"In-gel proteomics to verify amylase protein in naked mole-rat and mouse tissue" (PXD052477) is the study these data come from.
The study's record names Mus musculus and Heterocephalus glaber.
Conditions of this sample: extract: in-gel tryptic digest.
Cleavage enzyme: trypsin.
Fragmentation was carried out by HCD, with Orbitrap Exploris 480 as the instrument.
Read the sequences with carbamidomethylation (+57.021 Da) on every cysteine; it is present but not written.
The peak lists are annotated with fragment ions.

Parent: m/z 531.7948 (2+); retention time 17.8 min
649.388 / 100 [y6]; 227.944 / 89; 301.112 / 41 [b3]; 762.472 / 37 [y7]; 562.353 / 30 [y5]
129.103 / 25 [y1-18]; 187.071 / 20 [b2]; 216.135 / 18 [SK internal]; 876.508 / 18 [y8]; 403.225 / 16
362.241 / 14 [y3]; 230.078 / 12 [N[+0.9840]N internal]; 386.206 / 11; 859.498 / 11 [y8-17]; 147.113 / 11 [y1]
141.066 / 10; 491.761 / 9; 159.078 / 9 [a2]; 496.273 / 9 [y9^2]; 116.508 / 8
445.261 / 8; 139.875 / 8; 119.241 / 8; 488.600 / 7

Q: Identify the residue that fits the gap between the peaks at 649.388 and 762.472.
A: For a gap of 113.084, the match is leucine or isoleucine (L/I), with residue mass 113.084.

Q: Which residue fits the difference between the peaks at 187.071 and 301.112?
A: The two peaks differ by 114.041; this matches asparagine (N), residue mass 114.043.

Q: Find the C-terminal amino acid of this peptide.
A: Lysine, i.e. K.

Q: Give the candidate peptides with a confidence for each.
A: AN[+0.9840]NLSSLSKK
Reliability: very high, 98%

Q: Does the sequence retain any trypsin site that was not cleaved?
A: Missed cleavages: 1; C-terminal to K9.

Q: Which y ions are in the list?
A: y1, y3, y5, y6, y7, y8 and y9.

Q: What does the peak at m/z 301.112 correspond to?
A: The peak at m/z 301.112 is assigned to b3, which represents the first 3 residues (ANN), charge 1+.